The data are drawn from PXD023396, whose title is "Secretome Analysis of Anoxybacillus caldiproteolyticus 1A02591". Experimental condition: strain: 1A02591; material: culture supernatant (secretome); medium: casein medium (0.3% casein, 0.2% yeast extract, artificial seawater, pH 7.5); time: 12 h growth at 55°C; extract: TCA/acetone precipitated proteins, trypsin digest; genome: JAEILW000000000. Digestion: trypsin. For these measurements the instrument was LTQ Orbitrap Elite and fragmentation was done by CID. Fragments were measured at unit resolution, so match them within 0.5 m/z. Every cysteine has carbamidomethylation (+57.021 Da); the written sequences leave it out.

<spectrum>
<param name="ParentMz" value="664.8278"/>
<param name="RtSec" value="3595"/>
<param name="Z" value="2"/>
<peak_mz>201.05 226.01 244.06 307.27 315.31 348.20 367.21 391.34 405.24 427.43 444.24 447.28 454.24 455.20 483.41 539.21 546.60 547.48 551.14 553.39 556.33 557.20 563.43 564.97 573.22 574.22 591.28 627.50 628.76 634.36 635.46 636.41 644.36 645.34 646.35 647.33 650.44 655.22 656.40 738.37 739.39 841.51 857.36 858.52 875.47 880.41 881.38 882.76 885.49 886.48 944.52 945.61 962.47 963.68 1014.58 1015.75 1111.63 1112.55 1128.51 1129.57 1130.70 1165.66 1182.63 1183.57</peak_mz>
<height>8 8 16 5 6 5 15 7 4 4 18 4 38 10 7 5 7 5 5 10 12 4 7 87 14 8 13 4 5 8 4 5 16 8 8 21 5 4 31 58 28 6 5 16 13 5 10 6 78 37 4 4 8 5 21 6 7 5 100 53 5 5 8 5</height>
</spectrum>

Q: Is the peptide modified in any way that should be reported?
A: No, none to report.

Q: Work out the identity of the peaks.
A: 201.05: b2, 315.31: b3, 367.21: y3, 444.24: b4, 454.24: y4, 455.20: y4+i, 553.39: y5, 563.43: a5, 564.97: y10^2, 573.22: b5-H2O, 591.28: b5, 634.36: a6, 644.36: b6-H2O, 738.37: y7, 739.39: y7+i, 857.36: b8-H2O, 858.52: b8-NH3, 875.47: b8, 885.49: y8, 886.48: y8+i, 944.52: b9-H2O, 962.47: b9, 1014.58: y9, 1015.75: y9+i, 1111.63: y10-NH3, 1112.55: y10-NH3+i, 1128.51: y10, 1129.57: y10+i, 1165.66: b11-NH3, 1182.63: b11, 1183.57: b11+i

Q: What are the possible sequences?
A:
  TVNEFANVSGYK 99%

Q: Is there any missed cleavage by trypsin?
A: Zero missed sites.

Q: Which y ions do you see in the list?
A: y3, y4, y5, y7, y8, y9 and y10.